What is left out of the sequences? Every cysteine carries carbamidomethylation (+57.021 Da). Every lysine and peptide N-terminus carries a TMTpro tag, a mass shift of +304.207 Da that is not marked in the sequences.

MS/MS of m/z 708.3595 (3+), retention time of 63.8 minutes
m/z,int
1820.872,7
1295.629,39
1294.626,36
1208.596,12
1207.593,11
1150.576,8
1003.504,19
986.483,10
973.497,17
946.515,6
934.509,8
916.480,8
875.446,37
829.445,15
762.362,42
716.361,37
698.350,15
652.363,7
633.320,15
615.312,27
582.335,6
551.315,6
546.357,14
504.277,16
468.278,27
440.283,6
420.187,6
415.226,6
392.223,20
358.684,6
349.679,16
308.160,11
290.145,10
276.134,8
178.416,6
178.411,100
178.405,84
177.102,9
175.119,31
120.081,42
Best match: YM[Oxidation]TISGFQIEETIDR
Confidence in the match: very high
Calculated monoisotopic mass: 2122.0577 Da | Explained intensity: 64% | From protein: Annexin A5 (ANXA5, P08758) | Taxon: Homo sapiens | Order not shown by the fragments: T12-I13
Interpreted peaks: Imm-F (120.08) | y1 (175.12) | int(FQ) (276.13) | y2 (290.15) | y5-H2O(2+) (308.16) | int(SGFQ) (420.19) | a1 (440.28) | b1 (468.28) | y4 (504.28) | b2-CH4SO (551.32) | b2 (615.31) | y5 (633.32) | b3-CH4SO (652.36) | b3-H2O (698.35) | b3 (716.36) | y6 (762.36) | b4 (829.45) | y7 (875.45) | b5 (916.48) | b6 (973.50) | y8-NH3 (986.48) | y8 (1003.50) | y9 (1150.58) | y10 (1207.59) | y10+i (1208.60) | y11 (1294.63) | y11+i (1295.63)

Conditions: Source organism: Homo sapiens. The sample: strain: HCT116; material: cell lysate; extract: soluble fraction after 48-58 °C heat gradient; multiplexed treatments: water control, O-acetyl-ADP-ribose, ADP-ribose, nicotinamide, NAD, AMP (1 mM each). Cleavage enzyme: trypsin. Instrument and fragmentation method: Orbitrap Fusion Lumos, HCD.